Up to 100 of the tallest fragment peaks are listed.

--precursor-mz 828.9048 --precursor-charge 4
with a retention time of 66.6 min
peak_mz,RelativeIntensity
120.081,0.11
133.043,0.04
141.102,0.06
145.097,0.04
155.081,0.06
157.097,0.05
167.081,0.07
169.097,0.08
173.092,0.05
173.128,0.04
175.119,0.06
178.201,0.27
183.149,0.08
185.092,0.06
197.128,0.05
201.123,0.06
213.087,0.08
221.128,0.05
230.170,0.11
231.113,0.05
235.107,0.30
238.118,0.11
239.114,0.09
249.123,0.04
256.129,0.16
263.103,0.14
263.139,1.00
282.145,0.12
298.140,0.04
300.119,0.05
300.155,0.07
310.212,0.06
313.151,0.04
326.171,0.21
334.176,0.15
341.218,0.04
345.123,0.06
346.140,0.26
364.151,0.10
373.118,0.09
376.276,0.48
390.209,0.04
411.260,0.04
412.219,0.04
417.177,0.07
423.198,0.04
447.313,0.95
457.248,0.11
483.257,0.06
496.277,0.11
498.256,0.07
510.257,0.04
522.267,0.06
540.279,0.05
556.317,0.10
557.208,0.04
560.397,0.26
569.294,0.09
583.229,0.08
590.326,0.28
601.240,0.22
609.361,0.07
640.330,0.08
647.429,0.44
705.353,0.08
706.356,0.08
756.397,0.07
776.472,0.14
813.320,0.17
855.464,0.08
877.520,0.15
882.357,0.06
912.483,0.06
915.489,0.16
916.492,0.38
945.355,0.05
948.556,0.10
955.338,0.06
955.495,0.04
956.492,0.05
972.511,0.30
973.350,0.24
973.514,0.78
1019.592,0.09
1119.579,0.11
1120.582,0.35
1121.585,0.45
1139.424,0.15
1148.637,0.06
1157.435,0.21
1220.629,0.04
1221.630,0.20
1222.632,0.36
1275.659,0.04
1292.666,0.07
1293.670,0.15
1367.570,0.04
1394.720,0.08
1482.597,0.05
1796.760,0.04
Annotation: y_2 at 447.31, y_17 2+ at 973.51, y_1 at 376.28, y_4 at 647.43, y_3 at 560.40, b_8 at 973.35, b_5 at 601.24, int(PID) at 326.17, b_10 at 1157.44, b_7 at 813.32, int(PSA) at 256.13, b_10-H2O at 1139.42, y_6 at 877.52, y_5 at 776.47, int(PSP) at 282.15, whole tag at 230.17, int(PSA-H2O) at 238.12, y_7 at 948.56, int(PSALEA) at 569.29, int(C[+57.0215]PD) at 373.12, b_2 at 239.11, y_8 at 1019.59, b_5-H2O at 583.23, int(PIDLSN) at 640.33, int(PSALE) at 498.26, y_9 at 1148.64, b_8-H2O at 955.34, int(C[+57.0215]PS) at 345.12, b_13 at 1482.60, a_8 at 945.36, int(PSPID) at 510.26, int(LSNP) at 412.22, immonium C(cam) at 133.04, b_16 at 1796.76, b_4-H2O at 423.20, b_12 at 1367.57
Call: THTTC[+57.0215]PDC[+57.0215]PSPIDLSNPSALEAATESLAK[+229.1629]
Confidence in the match: 0.99
Mods: carbamidomethylation on C5, carbamidomethylation on C8 and a TMT 6/10/11-plex tag on K29; Chemical formula: C136[13C]4H227N36[15N]O51S2; Error: +1.5 ppm; Backbone bonds with an ion: 17 of 28; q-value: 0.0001; Measured neutral mass: 3311.590 Da

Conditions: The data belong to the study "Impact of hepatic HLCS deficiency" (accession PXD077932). Derived from Mus musculus. Experimental condition: run type: fraction series; material: liver; genotype: Hlcs floxed; time: 24 h fasted; tmt mix: eGFP-injected control and iCre-injected Hlcs liver knockout; fraction: 17. Protease for the digest: trypsin. Instrument used: Orbitrap Fusion Lumos. Fragmentation used: HCD.